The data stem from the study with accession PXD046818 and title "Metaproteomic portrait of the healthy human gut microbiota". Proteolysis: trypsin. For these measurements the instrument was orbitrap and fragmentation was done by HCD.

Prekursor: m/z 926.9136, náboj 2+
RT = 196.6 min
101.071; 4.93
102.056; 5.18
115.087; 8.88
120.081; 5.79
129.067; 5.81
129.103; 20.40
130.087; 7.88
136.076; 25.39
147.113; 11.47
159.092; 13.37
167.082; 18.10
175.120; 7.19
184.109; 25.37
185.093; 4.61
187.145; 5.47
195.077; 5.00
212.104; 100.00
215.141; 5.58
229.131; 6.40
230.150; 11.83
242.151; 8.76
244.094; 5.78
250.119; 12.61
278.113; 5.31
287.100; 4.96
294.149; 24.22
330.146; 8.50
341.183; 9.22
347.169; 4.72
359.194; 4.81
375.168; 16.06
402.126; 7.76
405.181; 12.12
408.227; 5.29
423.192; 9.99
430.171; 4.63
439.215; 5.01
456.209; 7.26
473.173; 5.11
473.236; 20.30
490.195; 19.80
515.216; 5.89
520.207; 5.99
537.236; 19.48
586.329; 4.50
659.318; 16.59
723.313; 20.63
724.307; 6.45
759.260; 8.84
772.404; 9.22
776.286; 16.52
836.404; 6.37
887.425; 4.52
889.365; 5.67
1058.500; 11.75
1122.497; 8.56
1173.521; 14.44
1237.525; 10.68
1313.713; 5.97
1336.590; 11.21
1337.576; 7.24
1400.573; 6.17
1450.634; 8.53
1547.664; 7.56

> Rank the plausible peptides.
AGLPNYDGNDLWNEM[Oxidation]K (confident)

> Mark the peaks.
mz,ion
136.076,imm. Y
294.149,y2
723.313,y5
129.103,y1-H2O
473.236,y4-CH4SO
490.195,internal PNYD
537.236,y4
659.318,y5-CH4SO
375.168,internal PNY
1173.521,y10-CH4SO
159.092,imm. W
405.181,y3-H2O
230.150,y2-CH4SO
1058.500,y9-CH4SO
147.113,y1
1336.590,y11-CH4SO
1237.525,y10
423.192,y3
772.404,y6-CH4SO
242.151,b3
1122.497,y9
1450.634,y12-CH4SO
130.087,y1-NH3
402.126,internal DGND
836.404,y6
1400.573,y11
520.207,y4-NH3
129.067,b2
102.056,imm. E
287.100,internal DGN
101.071,a2
359.194,y3-CH4SO
430.171,internal WNE
887.425,y7-CH4SO

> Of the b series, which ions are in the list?
b2 and b3.

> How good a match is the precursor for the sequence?
Calculation gives m/z 926.9122, hence an error of +1.6 ppm.

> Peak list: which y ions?
y1, y2, y3, y4, y5, y6, y9, y10 and y11.

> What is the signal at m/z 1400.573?
Identity of m/z 1400.573: y11 - the last 11 residues (YDGNDLWNEMK), charge 1+.